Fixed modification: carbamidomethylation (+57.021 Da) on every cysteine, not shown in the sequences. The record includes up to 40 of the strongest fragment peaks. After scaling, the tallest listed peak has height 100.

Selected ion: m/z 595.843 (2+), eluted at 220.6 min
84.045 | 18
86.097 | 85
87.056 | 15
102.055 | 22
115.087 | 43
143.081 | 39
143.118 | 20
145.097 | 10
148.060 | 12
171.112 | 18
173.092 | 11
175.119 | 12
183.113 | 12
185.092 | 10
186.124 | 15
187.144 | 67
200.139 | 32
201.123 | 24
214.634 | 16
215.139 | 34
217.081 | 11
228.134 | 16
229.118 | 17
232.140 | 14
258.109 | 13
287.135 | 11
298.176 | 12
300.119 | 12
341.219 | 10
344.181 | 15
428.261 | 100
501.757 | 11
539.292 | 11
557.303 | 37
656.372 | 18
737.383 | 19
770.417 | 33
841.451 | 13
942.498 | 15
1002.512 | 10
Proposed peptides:
- NILLPTFSASK (prob. 0.60)
- NILIPTFSASK (prob. 0.25)
Measured neutral mass: 1189.671 Da
Peak labels (first sequence):
L/I immonium: 86.097
a1: 87.056
a2: 200.139
b2: 228.134
b3: 341.219
y5: 539.292
y7: 737.383
Likely also present: AADTTLVAVTANVEPVGR, charge 3, m/z 595.32; its peaks: b2 143.081, y1 175.119, y2 232.140, b3 258.109, y4 428.261, y5 557.303, y6 656.372, y7 770.417, y8 841.451, y9 942.498

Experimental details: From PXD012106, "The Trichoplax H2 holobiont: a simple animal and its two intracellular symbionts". Sample organism: Trichoplax sp. H2. Recorded for this sample: material: whole animals. Digestion protease: trypsin. Mass spectrometer: Q Exactive. Fragmentation method: HCD.